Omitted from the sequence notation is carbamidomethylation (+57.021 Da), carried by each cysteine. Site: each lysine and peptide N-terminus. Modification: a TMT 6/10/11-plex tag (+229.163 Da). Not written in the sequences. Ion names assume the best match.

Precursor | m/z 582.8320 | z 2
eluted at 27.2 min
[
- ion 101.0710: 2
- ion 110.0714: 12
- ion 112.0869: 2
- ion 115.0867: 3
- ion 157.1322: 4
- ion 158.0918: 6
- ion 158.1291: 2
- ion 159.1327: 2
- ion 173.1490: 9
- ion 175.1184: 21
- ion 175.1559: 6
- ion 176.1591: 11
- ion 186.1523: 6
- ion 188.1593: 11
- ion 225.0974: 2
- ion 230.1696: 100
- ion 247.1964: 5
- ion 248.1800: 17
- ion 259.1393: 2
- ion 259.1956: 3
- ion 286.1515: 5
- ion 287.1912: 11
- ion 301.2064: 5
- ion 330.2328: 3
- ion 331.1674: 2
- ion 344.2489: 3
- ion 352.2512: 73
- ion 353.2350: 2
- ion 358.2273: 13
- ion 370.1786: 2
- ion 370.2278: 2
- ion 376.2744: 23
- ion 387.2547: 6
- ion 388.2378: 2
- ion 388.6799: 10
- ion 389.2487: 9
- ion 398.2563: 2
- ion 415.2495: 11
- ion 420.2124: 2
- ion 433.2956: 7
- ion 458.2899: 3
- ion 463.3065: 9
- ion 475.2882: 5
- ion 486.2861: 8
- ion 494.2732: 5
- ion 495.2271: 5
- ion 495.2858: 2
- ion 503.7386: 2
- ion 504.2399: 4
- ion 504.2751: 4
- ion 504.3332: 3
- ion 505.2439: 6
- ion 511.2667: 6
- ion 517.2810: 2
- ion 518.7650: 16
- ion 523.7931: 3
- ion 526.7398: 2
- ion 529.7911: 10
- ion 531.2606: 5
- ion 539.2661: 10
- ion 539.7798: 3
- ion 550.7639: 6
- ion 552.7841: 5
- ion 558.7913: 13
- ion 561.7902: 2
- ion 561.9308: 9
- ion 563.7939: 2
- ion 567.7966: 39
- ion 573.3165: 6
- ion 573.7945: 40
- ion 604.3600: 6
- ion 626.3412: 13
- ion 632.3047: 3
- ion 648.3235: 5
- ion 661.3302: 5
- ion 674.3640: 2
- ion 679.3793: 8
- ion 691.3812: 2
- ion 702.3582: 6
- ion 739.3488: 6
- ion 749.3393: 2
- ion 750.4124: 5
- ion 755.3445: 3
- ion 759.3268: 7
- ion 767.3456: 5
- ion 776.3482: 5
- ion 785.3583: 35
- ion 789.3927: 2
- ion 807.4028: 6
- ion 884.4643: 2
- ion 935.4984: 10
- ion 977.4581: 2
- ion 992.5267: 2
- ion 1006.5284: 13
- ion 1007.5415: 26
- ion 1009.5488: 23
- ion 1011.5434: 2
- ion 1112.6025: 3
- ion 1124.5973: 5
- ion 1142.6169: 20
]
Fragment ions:
y1 376.2744
y2 463.3065
y4 679.3793
y5 750.4124
b1 287.1912
b2 415.2495
b3 486.2861
b4 573.3165
b5 702.3582
b6 789.3927
a1 259.1956
a2 387.2547
a3 458.2899
a5 674.3640
Imm-Q 101.0710
whole tag 230.1696
Proposed peptide: GQASESK
Assignment confidence: fairly confident, 90%
Other possibilities: none close
PTMs: only the fixed ones
Elemental formula: C43[13C]8H87N11[15N]2O17
Theoretical neutral mass: 1163.6552 Da
Error: -4.9 ppm
Intensity explained: 23%
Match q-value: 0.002
Source protein: Integrator complex subunit 1 (Ints1, Q6P4S8)

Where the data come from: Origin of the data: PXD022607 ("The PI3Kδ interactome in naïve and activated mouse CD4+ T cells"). Taxonomy: Mus musculus. The sample: material: CD4+ T cell blasts; extract: streptavidin affinity purification; mixed: p110δ-AviTag vs control pull-down, unstimulated vs TCR-stimulated. The peptides come from proteins digested with trypsin. Acquired on Q Exactive Plus with HCD.